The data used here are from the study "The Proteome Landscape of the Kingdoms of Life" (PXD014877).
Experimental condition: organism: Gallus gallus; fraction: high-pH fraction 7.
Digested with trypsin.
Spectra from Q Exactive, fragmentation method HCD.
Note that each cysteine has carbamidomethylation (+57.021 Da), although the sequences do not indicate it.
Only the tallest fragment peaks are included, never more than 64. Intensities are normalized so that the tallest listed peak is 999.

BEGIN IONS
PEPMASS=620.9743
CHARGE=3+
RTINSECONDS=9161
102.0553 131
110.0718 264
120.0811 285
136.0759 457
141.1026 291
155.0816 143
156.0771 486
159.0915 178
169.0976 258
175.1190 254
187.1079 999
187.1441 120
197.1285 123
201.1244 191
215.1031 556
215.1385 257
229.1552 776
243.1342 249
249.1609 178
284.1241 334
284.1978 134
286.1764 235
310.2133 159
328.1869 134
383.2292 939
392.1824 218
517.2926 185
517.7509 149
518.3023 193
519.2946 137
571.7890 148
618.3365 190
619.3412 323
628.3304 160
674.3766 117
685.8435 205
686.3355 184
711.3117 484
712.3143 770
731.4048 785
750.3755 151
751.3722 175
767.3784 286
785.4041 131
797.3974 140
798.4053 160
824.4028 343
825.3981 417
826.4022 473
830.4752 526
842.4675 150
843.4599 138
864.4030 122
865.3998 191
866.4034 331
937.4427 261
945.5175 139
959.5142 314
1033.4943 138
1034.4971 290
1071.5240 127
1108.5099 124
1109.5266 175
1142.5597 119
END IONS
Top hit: DVIYDIASQAHIHLEH [90%]
Precursor error: -8.3 ppm | Protein match: NADH dehydrogenase (ubiquinone) complex I, assembly factor 6 (NDUFAF6, A0A1D5PQC5) | Taxon: Gallus gallus | Specificity: one end was not made by the enzyme | Residues whose order the peaks leave open: D1-V2, S8-A10, H11-E15
Marked peaks: 102.0553 Imm-E, 110.0718 Imm-H, 136.0759 Imm-Y, 156.0771 y1, 187.1079 a2, 215.1031 b2, 328.1869 b3, 392.1824 internal IYD, 571.7890 y10²⁺, 628.3304 y11²⁺, 685.8435 y12²⁺, 767.3784 y13²⁺, 785.4041 y6, 1071.5240 y9, 1142.5597 y10